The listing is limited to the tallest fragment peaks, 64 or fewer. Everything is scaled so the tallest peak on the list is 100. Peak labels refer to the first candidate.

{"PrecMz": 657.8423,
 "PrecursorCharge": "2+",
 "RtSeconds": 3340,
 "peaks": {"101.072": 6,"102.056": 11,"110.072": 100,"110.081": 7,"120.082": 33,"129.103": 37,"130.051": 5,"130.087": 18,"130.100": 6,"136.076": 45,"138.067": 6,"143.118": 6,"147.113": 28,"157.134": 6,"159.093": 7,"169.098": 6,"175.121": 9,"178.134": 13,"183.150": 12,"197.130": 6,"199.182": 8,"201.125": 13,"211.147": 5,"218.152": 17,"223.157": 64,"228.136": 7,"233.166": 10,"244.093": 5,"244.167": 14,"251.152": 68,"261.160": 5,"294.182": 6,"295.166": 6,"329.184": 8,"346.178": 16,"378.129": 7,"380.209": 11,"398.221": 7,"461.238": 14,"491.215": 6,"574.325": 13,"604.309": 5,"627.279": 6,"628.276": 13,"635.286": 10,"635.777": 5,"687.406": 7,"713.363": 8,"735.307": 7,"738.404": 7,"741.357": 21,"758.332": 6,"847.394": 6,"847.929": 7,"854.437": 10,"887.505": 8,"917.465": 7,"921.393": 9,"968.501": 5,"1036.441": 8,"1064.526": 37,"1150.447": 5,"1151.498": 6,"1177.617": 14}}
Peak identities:
102.056  immonium E
110.072  immonium H
120.082  immonium F
129.103  y1-H2O
130.087  y1-NH3
147.113  y1
201.125  y2-NH3
218.152  y2
223.157  a2
228.136  int. LN
233.166  int. LF-CO
244.093  int. NE
251.152  b2
261.160  int. LF
329.184  y3-H2O
378.129  int. FDD
380.209  b3-H2O
398.221  b3
461.238  y4
491.215  int. LFDD
574.325  y5
628.276  b5
687.406  y6
713.363  a6
741.357  b6
854.437  b7
917.465  y8
968.501  b8
1064.526  y9
1177.617  y10
Best hit: HLFDDILNEAK - 0.99
Theoretical neutral mass: 1313.6616 Da
Mass error: +6.4 ppm
Cleavages seen: 9 of 10
Species: Saccharomyces cerevisiae
Order not fixed by the main ion series: none

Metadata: The origin of the sample is Saccharomyces cerevisiae. Sample details: material: mitochondria; genotype: fmp40 deletion; method: Orbitrap Exploris 480, DDA positive mode. The sample was digested using trypsin. Precursor fragmentation: HCD.